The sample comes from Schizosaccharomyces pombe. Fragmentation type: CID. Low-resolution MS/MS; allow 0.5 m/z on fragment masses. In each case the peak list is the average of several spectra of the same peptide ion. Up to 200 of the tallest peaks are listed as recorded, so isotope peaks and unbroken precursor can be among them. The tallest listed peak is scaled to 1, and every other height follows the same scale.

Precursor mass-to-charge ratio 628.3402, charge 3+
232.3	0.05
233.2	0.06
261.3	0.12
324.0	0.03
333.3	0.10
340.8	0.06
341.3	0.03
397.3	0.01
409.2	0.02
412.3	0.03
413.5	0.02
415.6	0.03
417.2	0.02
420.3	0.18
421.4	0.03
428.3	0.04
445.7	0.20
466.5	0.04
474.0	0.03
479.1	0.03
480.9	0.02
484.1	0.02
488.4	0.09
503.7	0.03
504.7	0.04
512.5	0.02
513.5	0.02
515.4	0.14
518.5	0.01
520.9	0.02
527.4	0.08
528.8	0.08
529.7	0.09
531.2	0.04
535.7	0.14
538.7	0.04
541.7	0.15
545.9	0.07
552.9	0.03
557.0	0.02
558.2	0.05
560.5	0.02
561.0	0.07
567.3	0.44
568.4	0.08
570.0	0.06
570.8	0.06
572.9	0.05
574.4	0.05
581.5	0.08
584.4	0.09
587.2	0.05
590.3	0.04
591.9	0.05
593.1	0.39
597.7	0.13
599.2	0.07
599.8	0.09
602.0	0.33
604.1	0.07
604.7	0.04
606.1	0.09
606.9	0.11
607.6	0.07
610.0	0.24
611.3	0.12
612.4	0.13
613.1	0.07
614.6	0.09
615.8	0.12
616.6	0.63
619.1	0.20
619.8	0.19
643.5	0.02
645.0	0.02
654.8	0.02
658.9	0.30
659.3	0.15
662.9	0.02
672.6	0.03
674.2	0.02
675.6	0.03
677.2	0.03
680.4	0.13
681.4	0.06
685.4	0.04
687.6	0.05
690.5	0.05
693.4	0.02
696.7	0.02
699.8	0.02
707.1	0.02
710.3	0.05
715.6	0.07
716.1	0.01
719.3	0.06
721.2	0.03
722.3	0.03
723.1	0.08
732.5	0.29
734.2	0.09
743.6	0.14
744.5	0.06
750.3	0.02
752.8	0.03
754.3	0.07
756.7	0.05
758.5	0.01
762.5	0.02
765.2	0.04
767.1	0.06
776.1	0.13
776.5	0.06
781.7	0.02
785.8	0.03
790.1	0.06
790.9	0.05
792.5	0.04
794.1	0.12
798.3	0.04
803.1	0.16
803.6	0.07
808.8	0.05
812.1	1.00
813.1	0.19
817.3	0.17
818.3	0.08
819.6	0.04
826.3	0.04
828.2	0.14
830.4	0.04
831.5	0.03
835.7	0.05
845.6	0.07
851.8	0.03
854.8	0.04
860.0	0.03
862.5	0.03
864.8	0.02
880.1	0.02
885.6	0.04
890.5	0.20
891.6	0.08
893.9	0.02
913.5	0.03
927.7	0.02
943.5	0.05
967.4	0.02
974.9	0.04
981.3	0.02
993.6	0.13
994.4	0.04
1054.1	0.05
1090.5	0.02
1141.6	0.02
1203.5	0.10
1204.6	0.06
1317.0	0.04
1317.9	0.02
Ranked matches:
  FLPGSGAISYPLIFSTGR - confident
Formula: C89H135N21O24 | Share of listed intensity explained: 35% | Protein: 4-nitrophenylphosphatase (pho2, Q00472) | Location: 196-213 | Protein's organism: Schizosaccharomyces pombe | Residues the ladder does not order: F1-L2, P3-I8, P11-L12, T16-R18
Fragment annotation: a2 (233.2) | b2 (261.3) | y3 (333.3) | y4 (420.3) | y4+i (421.4) | b10-H2O(2+) (488.4) | y9(2+) (527.4) | y5 (567.3) | y5+i (568.4) | b12(2+) (602.0) | b7-H2O (612.4) | b13(2+) (658.9) | y6 (680.4) | y6+i (681.4) | b14(2+) (732.5) | b8 (743.6) | b8+i (744.5) | b15(2+) (776.1) | y16-H2O(2+) (803.1) | y16(2+) (812.1) | b9 (830.4) | b9+i (831.5) | y8 (890.5) | y8+i (891.6) | b10 (993.6) | b10+i (994.4)